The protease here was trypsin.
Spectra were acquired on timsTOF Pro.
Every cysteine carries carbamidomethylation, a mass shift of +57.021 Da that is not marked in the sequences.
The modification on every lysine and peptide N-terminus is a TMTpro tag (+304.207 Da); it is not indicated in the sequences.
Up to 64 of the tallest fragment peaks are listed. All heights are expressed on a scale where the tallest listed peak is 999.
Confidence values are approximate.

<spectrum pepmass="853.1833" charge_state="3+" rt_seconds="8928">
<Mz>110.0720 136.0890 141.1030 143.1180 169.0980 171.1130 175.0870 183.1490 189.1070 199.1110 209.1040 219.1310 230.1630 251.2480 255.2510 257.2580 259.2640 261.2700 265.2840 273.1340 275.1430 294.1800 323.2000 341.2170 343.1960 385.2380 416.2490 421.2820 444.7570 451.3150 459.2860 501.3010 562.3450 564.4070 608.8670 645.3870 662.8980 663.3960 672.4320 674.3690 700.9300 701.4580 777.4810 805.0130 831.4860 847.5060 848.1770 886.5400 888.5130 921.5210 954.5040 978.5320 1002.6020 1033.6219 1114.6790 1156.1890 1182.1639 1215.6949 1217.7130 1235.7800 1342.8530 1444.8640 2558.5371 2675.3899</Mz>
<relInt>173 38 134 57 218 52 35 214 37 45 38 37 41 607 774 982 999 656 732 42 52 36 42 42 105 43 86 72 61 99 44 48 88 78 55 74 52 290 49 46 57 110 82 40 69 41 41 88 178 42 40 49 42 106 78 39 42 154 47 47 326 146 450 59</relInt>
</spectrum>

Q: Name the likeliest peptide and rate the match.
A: AVSTPAGLITPIVFNAHIK [very high]

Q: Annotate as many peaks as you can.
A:
663.40 b(4)
888.51 b(7)
110.07 imm. H
701.46 y(3)
1033.62 y(6)
451.32 y(1)
886.54 y(5)
562.35 b(3)
564.41 y(2)
1114.68 b(9)
645.39 b(4)-H2O
831.49 b(6)
847.51 precursor-NH3³⁺

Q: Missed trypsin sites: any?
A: None.

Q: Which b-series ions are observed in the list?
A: b3, b4, b6, b7 and b9.

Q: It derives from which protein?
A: Acetyltransferase component of pyruvate dehydrogenase complex (Dlat, G3H2H5), residues 513 to 531.

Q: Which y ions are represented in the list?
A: y1, y2, y3, y5 and y6.